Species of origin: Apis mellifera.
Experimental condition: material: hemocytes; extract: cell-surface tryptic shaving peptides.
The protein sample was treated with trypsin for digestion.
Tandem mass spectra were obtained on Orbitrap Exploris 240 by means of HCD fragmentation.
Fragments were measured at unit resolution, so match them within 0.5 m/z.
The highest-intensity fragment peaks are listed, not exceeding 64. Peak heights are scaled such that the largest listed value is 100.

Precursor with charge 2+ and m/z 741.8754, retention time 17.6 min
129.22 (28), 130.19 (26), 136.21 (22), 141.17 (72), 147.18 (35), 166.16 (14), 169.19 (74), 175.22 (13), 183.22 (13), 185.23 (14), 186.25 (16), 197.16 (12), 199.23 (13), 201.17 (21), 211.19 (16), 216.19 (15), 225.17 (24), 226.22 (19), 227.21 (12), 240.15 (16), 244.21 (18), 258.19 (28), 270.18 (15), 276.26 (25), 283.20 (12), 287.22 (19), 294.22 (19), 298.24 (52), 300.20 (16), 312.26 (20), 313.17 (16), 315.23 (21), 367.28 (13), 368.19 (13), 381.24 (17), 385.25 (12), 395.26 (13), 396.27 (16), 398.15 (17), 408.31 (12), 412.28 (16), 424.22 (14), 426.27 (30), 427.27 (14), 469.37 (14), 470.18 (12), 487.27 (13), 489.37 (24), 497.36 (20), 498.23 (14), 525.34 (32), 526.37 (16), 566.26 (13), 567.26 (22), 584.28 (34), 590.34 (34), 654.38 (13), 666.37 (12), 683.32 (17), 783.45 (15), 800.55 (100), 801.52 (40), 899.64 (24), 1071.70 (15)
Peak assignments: 147.18 (y1) | 276.26 (y2) | 489.37 (y4) | 590.34 (y5) | 800.55 (y7) | 899.64 (y8) | 1071.70 (y10) | 169.19 (b2) | 298.24 (b3) | 412.28 (b4) | 469.37 (b5) | 584.28 (b6) | 683.32 (b7) | 129.22 (y1-H2O) | 258.19 (y2-H2O) | 395.26 (b4-NH3) | 566.26 (b6-H2O) | 567.26 (b6-NH3) | 666.37 (b7-NH3) | 141.17 (a2) | 270.18 (a3) | 801.52 (y7+i)
Peptide call: PAENGDVPLTNVEK
Reliability: 99%
Formula: C63H103N17O24 | Intensity explained: 50% | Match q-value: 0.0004 | Observed mass: 1481.736 Da | Residues whose order the peaks leave open: P1-A2, P8-L9, N11-V12